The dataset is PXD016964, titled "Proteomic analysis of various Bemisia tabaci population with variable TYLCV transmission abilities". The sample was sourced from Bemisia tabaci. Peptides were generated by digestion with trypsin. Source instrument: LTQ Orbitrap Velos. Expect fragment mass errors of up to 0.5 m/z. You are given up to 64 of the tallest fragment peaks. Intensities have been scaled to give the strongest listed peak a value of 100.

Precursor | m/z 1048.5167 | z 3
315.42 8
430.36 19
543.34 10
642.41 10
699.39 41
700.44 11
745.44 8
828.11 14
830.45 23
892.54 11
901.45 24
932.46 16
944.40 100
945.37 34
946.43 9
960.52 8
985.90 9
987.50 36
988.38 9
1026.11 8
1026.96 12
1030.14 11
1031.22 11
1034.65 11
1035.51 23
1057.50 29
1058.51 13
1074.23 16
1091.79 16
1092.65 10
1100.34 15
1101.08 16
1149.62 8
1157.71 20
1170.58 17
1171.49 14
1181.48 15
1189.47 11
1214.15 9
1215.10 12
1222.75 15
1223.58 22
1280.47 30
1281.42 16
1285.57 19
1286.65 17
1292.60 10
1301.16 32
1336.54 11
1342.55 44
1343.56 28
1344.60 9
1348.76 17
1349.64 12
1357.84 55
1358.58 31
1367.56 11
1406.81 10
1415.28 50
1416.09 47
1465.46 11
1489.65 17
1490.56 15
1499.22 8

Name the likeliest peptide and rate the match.
VKEGVGNYGYNVSTGEFGDLINMGVLDPAK, probability 0.99

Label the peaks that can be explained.
430.36  y4+
543.34  y5+
642.41  y6+
699.39  y7+
700.44  y7+ isotope
745.44  y14++
828.11  b16++
830.45  y8+
892.54  b17-H2O++
901.45  b17++
932.46  y18++
944.40  y9+
945.37  y9+ isotope
987.50  b19++
1057.50  y10+
1058.51  y10+ isotope
1100.34  b21++
1157.71  b22++
1170.58  y11+
1171.49  y11+ isotope
1181.48  b11+
1214.15  b23-H2O++
1280.47  b12+
1281.42  b12+ isotope
1285.57  y12+
1286.65  y12+ isotope
1301.16  b25++
1342.55  y13+
1343.56  y13+ isotope
1348.76  b26-H2O++
1357.84  b26++
1367.56  b13+
1415.28  b27++
1489.65  y14+
1490.56  y14+ isotope
1499.22  b29++

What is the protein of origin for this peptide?
Chaperonin GroEL (A0A7S5LJV6), residues 469 to 498.

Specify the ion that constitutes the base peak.
m/z 944.40 is y9+: the last 9 residues (NMGVLDPAK), charge 1+.